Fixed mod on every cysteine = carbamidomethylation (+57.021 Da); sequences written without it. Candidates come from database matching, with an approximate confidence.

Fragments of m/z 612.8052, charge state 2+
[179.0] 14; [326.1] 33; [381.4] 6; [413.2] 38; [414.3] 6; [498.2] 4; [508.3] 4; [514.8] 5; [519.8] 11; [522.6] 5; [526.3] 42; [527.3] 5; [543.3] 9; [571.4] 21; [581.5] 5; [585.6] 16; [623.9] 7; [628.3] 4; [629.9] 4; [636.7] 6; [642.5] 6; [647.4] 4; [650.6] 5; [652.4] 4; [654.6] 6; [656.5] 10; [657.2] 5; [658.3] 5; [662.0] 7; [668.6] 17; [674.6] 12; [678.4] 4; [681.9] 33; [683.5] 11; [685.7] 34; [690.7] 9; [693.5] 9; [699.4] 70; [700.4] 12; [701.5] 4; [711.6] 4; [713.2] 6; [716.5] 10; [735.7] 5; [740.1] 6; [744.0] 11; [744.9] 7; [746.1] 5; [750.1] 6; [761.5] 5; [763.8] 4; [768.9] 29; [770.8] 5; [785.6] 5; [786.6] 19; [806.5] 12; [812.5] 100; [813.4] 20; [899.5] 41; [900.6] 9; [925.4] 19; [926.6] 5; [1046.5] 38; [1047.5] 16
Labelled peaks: y1 (179.0) | y2 (326.1) | y3 (413.2) | y3+i (414.3) | y4-H2O (508.3) | y9²⁺ (519.8) | y4 (526.3) | y4+i (527.3) | b5 (543.3) | b7 (699.4) | b7+i (700.4) | b8 (812.5) | b8+i (813.4) | b9 (899.5) | b9+i (900.6) | y8 (925.4) | b10 (1046.5) | b10+i (1047.5)
Peptide: DAISRGVLSFC
How sure: 99%
Alternative assignments: -
PTMs: only the fixed ones; Calculated mass: 1223.5969 Da; Bonds covered: 7 of 10; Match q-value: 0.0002; Neutral mass: 1223.596 Da

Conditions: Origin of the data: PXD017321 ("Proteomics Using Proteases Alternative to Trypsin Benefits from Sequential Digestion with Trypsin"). Sample species: Schizosaccharomyces pombe OY26. Experimental condition: strain: oy26; material: whole cell lysate; extract: in-gel digest with AspN. Peptides were produced with Asp-N as the protease. The instrument was LTQ Orbitrap Elite, and the fragmentation method was CID. Low-resolution MS/MS; allow 0.5 m/z on fragment masses.